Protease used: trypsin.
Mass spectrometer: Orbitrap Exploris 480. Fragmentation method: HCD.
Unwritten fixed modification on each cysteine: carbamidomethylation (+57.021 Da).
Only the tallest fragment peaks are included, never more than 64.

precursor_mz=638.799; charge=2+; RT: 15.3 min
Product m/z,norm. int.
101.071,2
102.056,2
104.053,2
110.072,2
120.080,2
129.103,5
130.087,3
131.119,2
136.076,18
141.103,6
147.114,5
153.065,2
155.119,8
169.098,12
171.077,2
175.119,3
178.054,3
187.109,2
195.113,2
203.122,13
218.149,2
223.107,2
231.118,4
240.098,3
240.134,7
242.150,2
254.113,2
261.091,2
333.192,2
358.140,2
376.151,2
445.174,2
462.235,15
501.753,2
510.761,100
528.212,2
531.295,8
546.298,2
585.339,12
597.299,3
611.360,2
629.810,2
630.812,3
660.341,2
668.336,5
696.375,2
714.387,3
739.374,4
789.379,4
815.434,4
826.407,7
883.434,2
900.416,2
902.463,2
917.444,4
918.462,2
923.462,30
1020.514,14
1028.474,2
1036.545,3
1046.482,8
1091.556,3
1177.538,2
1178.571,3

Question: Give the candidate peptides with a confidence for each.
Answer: VMEQEEPTWK
Match probability: 0.99

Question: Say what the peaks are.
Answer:
101.071: imm Q
102.056: imm E
104.053: imm M
129.103: y1-H2O+
130.087: y1-NH3+
147.114: y1+
203.122: a2+
231.118: b2+
333.192: y2+
531.295: y4+
660.341: y5+
789.379: y6+
900.416: y7-NH3+
917.444: y7+
1028.474: y8-H2O+
1046.482: y8+
1177.538: y9+
Probably co-isolated: VSAPPSAASTFSR, 2+, precursor 639.33. Ions: y1+ 175.119, b2+ 187.109, y5+ 597.299, y6+ 668.336, y7+ 739.374, y8+ 826.407, y9+ 923.462, y10+ 1020.514, y11+ 1091.556